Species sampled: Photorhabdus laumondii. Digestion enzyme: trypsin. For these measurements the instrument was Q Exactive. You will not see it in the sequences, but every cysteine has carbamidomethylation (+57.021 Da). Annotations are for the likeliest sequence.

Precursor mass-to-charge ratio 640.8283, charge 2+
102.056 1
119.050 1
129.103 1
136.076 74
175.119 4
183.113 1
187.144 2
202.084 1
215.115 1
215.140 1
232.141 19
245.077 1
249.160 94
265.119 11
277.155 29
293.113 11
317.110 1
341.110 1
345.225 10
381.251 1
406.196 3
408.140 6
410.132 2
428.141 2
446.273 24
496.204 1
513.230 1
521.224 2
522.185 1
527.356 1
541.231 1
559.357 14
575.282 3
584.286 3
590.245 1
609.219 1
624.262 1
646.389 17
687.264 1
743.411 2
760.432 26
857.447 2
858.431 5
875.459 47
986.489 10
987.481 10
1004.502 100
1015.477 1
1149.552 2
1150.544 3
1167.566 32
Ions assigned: {"102.056": "immonium E", "136.076": "immonium Y", "175.119": "y1", "187.144": "int. LT-CO", "202.084": "int. NS", "215.115": "y2-NH3", "215.140": "int. LT", "232.141": "y2", "245.077": "int. ED", "249.160": "a2", "265.119": "int. YE-CO", "277.155": "b2", "293.113": "int. YE", "317.110": "int. DNS", "345.225": "y3", "406.196": "b3", "408.140": "int. YED", "446.273": "y4", "521.224": "b4", "522.185": "int. YEDN", "559.357": "y5", "575.282": "y10-H2O++", "584.286": "y10++", "646.389": "y6", "743.411": "y7-NH3", "760.432": "y7", "857.447": "y8-H2O", "858.431": "y8-NH3", "875.459": "y8", "986.489": "y9-H2O", "987.481": "y9-NH3", "1004.502": "y9", "1149.552": "y10-H2O", "1150.544": "y10-NH3", "1167.566": "y10"}
Proposed sequence: IYEDNSLTIGR
Est. probability: 0.99
Next best: none in contention
Mods: none
Precursor mass error: +0.9 ppm
Share of listed intensity explained: 97%
Backbone bonds with an ion: 10 of 10
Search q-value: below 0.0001
Organism: Photorhabdus laumondii